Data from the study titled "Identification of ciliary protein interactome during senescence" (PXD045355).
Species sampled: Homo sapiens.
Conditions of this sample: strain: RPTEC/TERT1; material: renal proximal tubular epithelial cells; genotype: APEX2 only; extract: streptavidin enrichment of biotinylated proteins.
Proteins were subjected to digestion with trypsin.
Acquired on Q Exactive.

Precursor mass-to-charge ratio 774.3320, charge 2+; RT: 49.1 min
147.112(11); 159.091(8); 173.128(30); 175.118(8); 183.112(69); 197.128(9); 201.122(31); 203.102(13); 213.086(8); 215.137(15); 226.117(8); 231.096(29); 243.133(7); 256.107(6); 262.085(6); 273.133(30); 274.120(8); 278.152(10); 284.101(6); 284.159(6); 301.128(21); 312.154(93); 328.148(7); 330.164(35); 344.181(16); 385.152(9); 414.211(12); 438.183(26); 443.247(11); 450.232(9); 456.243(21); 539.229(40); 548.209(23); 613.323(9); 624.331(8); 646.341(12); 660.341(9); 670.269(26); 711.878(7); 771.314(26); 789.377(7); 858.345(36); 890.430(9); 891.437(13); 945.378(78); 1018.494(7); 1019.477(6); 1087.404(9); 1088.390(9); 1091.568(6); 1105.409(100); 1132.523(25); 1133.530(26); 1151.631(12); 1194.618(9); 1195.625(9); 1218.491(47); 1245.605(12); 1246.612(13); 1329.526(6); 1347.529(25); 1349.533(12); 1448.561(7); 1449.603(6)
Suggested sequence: VTELC[Carbamidomethyl]SSTMTC[Carbamidomethyl]MK (near certain)
Modifications: carbamidomethylation on C5 and carbamidomethylation on C11 | Monoisotopic mass: 1546.6500 Da | Explained intensity: 67% | Cleavages seen: 11 of 12 | Precursor neutral mass: 1546.649 Da | Order taken from the database: V1-T2
Annotation:
1105.41	y_9
312.15	b_3-H2O
945.38	y_8
183.11	b_2-H2O
1218.49	y_10
539.23	y_4
858.35	y_7
330.16	b_3
201.12	b_2
173.13	a_2
231.10	internal TE
438.18	y_3
771.31	y_6
670.27	y_5
1347.53	y_11
344.18	internal TEL
215.14	internal EL-CO
203.10	internal TE-CO
443.25	b_4
147.11	y_1
278.15	y_2
1088.39	y_9-NH3
1087.40	y_9-H2O
274.12	internal LC[Carbamidomethyl]
213.09	internal TE-H2O
243.13	internal EL
262.09	internal TC[Carbamidomethyl]
1329.53	y_11-H2O
Apparently also in the isolation window: NWINQTEAQTGQR/2 at m/z 773.37, with y_1 175.12, b_2 301.13, b_3 414.21, y_6 660.34, y_7 789.38, y_8 890.43, y_10 1132.52, y_11 1245.61